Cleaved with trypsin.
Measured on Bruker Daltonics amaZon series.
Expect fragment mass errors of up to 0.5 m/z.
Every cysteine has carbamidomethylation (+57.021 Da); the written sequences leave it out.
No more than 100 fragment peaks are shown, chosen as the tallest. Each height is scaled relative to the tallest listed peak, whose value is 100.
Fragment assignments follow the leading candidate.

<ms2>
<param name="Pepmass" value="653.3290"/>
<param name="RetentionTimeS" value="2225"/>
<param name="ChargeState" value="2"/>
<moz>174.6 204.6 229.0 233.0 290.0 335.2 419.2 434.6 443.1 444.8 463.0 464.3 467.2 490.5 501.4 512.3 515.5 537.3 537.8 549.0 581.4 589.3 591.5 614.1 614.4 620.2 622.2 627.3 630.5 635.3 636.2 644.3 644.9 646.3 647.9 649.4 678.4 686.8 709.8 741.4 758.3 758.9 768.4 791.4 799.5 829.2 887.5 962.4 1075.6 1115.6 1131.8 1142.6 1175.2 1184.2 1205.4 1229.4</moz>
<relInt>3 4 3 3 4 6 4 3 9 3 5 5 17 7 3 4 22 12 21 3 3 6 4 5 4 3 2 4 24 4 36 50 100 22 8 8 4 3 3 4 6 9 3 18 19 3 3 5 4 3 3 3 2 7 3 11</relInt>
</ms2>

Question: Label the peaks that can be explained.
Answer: 515.5 (y(5)), 630.5 (y(6)), 887.5 (y(8)), 537.3 (y(10) 2+), 419.2 (b(4)), 791.4 (b(7)), 741.4 (y(7)-NH3), 644.3 (prec-H2O 2+)

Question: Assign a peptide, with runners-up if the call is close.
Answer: MTGEEKDAVLGR - 0.99

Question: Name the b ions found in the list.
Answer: b4 and b7.

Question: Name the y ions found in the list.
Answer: y5, y6, y8 and y10.

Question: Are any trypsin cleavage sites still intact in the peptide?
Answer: 1: after K6.